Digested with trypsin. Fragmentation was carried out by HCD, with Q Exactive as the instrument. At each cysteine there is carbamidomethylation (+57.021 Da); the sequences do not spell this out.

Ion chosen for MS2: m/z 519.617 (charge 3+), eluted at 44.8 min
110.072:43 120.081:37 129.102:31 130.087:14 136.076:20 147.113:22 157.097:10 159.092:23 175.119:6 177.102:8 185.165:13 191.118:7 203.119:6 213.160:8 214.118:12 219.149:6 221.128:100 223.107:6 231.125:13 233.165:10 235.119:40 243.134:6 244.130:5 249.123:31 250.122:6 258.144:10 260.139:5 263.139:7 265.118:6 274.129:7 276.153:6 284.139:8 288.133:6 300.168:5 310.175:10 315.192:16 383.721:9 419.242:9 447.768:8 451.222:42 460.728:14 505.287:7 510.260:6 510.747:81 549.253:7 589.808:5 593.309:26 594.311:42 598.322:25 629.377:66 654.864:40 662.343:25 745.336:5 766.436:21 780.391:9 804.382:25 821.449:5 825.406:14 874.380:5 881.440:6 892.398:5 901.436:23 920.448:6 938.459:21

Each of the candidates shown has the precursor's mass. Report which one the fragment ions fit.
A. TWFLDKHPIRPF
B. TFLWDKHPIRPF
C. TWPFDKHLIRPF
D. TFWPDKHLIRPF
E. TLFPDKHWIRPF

B: TFLWDKHPIRPF.

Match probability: 99%
Peak annotations:
110.07 → H immonium
120.08 → F immonium
159.09 → W immonium
221.13 → a2
249.12 → b2
263.14 → y2
315.19 → y5++
383.72 → y6++
419.24 → y3
447.77 → y7++
505.29 → y8++
589.81 → y9-NH3++
598.32 → y9++
629.38 → y5
654.86 → y10++
766.44 → y6